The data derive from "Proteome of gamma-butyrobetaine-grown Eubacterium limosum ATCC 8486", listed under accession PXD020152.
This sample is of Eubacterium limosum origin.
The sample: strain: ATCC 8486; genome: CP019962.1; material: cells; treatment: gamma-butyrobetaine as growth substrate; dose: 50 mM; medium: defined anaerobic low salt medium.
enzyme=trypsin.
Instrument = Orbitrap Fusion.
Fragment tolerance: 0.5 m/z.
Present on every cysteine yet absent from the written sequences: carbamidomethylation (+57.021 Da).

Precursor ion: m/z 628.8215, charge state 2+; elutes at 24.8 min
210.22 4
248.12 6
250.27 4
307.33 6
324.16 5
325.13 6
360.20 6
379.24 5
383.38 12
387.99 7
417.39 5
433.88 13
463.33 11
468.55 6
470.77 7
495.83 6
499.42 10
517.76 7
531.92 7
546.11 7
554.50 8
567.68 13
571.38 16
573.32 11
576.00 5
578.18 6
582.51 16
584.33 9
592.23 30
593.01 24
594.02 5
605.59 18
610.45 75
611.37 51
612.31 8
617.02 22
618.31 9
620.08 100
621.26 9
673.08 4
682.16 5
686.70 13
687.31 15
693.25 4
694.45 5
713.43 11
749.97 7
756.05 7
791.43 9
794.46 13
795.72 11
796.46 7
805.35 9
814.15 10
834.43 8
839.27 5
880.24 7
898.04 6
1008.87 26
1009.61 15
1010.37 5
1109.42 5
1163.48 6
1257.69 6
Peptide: TFTITTSAGETK, very strong, 99%
PTMs: none
Formula: C54H89N13O21
Calculated mass: 1255.6296 Da
Mass error: -0.9 ppm
Bond coverage: 3 of 11
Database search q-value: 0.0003
Taxon: Eubacterium limosum
Observed mass: 1255.628 Da
Residues the ladder does not order: T1-I4, S7-E10, T11-K12
Fragment matches: y2 at 248.12 | y6 at 592.23 | y8 at 794.46 | b4 at 463.33 | b10 at 1009.61 | y3-NH3 at 360.20 | y4-NH3 at 417.39 | b8-H2O at 805.35 | prec-H2O^2 at 620.08